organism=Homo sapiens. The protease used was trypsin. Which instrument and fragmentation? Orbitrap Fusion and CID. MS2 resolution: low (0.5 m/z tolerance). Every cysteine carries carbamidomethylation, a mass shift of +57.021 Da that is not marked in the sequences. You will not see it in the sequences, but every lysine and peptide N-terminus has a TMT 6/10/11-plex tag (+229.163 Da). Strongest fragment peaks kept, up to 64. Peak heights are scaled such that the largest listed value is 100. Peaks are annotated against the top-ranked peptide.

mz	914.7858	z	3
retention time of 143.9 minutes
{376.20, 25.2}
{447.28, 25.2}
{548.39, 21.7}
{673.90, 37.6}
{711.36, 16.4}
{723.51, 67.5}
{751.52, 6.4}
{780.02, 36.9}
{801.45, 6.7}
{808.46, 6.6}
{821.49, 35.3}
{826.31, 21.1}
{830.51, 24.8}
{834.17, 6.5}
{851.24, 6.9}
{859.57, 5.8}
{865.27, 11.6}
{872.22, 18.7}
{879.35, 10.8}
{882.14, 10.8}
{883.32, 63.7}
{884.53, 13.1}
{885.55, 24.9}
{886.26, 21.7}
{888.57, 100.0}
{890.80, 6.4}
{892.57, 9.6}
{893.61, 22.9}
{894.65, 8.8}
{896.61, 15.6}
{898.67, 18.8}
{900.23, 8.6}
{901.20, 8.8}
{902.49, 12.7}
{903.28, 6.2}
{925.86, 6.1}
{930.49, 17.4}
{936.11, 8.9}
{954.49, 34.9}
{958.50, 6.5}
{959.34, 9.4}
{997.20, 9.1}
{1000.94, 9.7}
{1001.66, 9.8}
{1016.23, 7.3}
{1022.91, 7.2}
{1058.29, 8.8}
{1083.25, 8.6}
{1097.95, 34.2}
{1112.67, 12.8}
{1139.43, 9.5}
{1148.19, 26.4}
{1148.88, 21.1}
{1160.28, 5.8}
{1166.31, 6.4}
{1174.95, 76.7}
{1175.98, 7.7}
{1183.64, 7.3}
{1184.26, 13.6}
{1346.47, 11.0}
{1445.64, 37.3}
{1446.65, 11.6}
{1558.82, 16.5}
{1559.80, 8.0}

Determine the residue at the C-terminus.
That is lysine (K).

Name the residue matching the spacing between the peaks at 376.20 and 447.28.
A residue mass of 71.04, that of alanine (A), matches the observed gap of 71.08.

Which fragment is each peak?
376.20	y1
447.28	y2
548.39	y3
711.36	y4
826.31	y5
883.32	y6
954.49	y7
1346.47	b10
673.90	b10++
1445.64	b11
723.51	b11++
1558.82	b12
780.02	b12++
830.51	b13++
930.49	b15++
959.34	b16++
1097.95	b18++
1148.88	b19++
1184.26	b20++
808.46	y5-H2O
821.49	b13-H2O++
1174.95	b20-H2O++
1446.65	b11 isotope
1559.80	b12 isotope

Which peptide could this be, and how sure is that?
SDVTSYDYDAVLTEAGDYTAK (0.99)